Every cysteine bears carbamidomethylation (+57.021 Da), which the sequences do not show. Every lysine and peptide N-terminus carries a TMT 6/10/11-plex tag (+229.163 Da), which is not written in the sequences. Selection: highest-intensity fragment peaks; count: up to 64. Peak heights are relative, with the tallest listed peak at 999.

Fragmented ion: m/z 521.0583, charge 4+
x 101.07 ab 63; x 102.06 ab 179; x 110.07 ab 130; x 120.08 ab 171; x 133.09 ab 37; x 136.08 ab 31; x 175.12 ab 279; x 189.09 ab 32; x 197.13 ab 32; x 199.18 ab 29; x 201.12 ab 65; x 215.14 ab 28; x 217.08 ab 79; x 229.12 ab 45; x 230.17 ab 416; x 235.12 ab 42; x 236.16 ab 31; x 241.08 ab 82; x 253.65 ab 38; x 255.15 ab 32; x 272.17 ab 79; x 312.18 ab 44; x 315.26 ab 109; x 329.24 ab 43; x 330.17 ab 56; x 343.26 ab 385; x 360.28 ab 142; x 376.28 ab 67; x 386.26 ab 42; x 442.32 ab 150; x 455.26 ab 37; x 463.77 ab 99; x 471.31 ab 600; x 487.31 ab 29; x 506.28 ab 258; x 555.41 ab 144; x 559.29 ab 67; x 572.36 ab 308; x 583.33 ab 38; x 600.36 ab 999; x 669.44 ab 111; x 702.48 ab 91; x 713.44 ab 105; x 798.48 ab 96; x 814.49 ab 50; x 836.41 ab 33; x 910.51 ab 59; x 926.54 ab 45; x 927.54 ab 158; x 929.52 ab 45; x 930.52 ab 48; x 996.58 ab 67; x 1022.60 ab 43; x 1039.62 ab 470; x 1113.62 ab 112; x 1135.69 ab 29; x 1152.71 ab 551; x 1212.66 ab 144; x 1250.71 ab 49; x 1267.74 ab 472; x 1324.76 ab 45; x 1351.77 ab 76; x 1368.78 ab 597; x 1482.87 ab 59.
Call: LQELTDLLQEKHR
Match probability: 99%
Competing matches: none
Elemental formula: C86[13C]8H159N23[15N]2O27
Calculated mass: 2080.2046 Da
Bonds covered: 12 of 12
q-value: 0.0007
Protein match: E3 ubiquitin-protein ligase BRE1A (RNF20, Q5VTR2)
Location: 232-244
Organism: Homo sapiens
Residues the ladder does not order: none
Labelled peaks: 101.07 = Imm-Q, 102.06 = Imm-E, 110.07 = Imm-H, 175.12 = y1, 189.09 = int. TD-CO, 197.13 = int. LT-H2O, 201.12 = int. DL-CO, 215.14 = int. LT, 217.08 = int. TD, 229.12 = int. DL, 230.17 = whole tag, 312.18 = y2, 315.26 = a1, 330.17 = int. LTD, 343.26 = b1, 455.26 = y5-NH3²⁺, 463.77 = y5²⁺, 471.31 = b2, 487.31 = int. EK, 572.36 = a3, 583.33 = b3-NH3, 600.36 = b3, 669.44 = y3, 713.44 = b4, 798.48 = y4, 814.49 = b5, 926.54 = y5, 929.52 = b6, 930.52 = b6 M+1, 1022.60 = y6-NH3, 1039.62 = y6, 1135.69 = y7-NH3, 1152.71 = y7, 1250.71 = y8-NH3, 1267.74 = y8, 1351.77 = y9-NH3, 1368.78 = y9

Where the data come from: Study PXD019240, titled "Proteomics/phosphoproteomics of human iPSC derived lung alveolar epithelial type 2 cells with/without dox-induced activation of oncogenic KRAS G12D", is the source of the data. Source species: Homo sapiens. Conditions of this sample: strain: iPSC line with NKX2-1 GFP and SFTPC tdTomato reporters; material: iPSC-derived alveolar epithelial type 2 cells; genotype: doxycycline-inducible KRAS G12D in AAVS1; extract: whole proteome; tmt mix: doxycycline vs vehicle. Peptides were generated by digestion with trypsin. Acquisition was done on Q Exactive HF-X. Fragment m/z values are singly charged equivalents where a charge could be assigned, and as recorded otherwise.